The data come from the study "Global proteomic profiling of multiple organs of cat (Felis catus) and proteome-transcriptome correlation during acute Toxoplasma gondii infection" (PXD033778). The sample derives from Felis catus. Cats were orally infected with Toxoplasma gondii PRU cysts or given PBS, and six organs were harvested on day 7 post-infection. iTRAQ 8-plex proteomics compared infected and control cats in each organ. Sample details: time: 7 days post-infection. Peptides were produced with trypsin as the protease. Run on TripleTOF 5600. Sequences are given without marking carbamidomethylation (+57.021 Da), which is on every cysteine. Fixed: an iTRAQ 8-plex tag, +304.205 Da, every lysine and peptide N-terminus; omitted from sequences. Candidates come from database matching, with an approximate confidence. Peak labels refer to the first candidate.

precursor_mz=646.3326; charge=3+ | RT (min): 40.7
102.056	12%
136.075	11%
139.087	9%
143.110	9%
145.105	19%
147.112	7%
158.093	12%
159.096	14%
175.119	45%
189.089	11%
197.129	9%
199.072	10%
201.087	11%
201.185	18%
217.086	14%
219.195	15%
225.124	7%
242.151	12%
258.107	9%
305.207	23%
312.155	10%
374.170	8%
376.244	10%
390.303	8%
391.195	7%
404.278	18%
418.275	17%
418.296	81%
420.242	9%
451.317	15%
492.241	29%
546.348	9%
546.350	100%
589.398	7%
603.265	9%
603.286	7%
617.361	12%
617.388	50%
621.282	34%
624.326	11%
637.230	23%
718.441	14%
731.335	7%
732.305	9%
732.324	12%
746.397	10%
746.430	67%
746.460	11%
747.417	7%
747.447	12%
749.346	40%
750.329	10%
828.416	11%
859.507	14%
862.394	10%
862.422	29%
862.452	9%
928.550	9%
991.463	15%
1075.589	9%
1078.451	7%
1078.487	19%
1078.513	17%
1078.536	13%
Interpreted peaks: y1 = 175.119, y3 = 391.195, y4 = 492.241, y5 = 621.282, y6 = 749.346, y7 = 862.422, y8 = 991.463, y9 = 1078.513, b1 = 418.296, b2 = 546.350, b3 = 617.388, b4 = 746.430, b5 = 859.507, b7 = 1075.589, y1-NH3 = 158.093, y3-NH3 = 374.170, y5-H2O = 603.265, y6-H2O = 731.335, y6-NH3 = 732.324, b6-H2O = 928.550, a1 = 390.303, a3 = 589.398, a4 = 718.441, internal AE = 201.087, internal LQ = 242.151, internal QE = 258.107, imm. E = 102.056
Proposed sequence: LQAELSELQETSER (prob. 90%)
Mods: only the fixed ones
Chemical formula: C74[13C]7H137N22[15N]O31
Calculated mass: 1936.0056 Da
Precursor error: -15.3 ppm
Intensity explained: 60%
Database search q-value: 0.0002
Source protein: peptidylprolyl isomerase (FKBP15, A0ABI7XIA3)
Order not fixed by the main ion series: S12-E13